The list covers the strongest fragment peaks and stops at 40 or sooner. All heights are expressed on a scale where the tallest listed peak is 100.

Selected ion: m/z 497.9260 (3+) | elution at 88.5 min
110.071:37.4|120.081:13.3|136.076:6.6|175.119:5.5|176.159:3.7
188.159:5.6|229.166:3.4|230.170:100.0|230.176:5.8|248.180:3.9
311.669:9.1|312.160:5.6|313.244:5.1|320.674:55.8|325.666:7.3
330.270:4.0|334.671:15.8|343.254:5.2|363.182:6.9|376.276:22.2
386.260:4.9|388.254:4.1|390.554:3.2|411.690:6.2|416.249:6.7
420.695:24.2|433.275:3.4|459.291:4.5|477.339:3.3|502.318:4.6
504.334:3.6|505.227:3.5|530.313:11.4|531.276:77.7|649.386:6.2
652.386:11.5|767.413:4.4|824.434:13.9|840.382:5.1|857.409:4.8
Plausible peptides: {"[+229.1629]-WDHGDK[+229.1629]FE": "98%"}
Mods: a TMT 6/10/11-plex tag on the N-terminus and a TMT 6/10/11-plex tag on K6
Calculated monoisotopic mass: 1490.7560 Da
Precursor error: +0.1 ppm
Peaks accounted for: whole tag at 230.170 | b2 at 531.276 | H immonium at 110.071 | b5^2+ at 420.695 | b3^2+ at 334.671 | y5 at 824.434 | F immonium at 120.081 | y3 at 652.386 | int GDK[+229.1629] at 530.313 | b3-18^2+ at 325.666 | b4^2+ at 363.182 | b1 at 416.249 | b5-18^2+ at 411.690 | b5 at 840.382 | y4 at 767.413 | a1 at 388.254

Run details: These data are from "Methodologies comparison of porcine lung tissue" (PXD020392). Derived from Sus scrofa domesticus. The sample: material: lung tissue; tmt mix: control and hydrogen sulfide inhalation lung samples; fraction: fraction 4. Digestion enzyme: trypsin. Which instrument and fragmentation? Orbitrap Fusion Lumos and HCD.